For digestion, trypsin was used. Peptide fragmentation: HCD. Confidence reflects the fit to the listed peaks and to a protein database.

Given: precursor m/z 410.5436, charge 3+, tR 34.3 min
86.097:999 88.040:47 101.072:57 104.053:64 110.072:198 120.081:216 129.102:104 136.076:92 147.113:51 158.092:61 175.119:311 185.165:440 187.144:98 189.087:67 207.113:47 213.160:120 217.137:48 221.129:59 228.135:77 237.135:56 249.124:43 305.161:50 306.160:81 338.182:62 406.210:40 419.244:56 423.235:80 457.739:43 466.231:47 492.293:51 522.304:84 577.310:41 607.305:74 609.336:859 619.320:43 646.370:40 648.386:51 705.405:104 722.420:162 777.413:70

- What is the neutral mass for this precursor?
  1228.609 Da, the result of (m/z minus 1.00728) times 3.

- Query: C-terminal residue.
  Arginine (R).

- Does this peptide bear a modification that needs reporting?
  No, none.

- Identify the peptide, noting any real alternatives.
  SEVHMNLIMR [confident, 99%]

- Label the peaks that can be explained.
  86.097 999 imm(L/I)
88.040 47 ?
101.072 57 ?
104.053 64 imm(M)
110.072 198 imm(H)
120.081 216 ?
129.102 104 ?
136.076 92 ?
147.113 51 ?
158.092 61 y1-NH3
175.119 311 y1
185.165 440 ?
187.144 98 ?
189.087 67 a2
207.113 47 ?
213.160 120 ?
217.137 48 ?
221.129 59 ?
228.135 77 ?
237.135 56 ?
249.124 43 ?
305.161 50 ?
306.160 81 y2
338.182 62 ?
406.210 40 ?
419.244 56 y3
423.235 80 ?
457.739 43 y7++
466.231 47 ?
492.293 51 ?
522.304 84 ?
577.310 41 ?
607.305 74 ?
609.336 859 ?
619.320 43 ?
646.370 40 y5
648.386 51 ?
705.405 104 ?
722.420 162 ?
777.413 70 y6
Probably co-isolated: VLSVTFR (2+, m/z 411.25): b2 = 213.160 | y3 = 423.235 | y4 = 522.304 | y5 = 609.336 | y6 = 722.420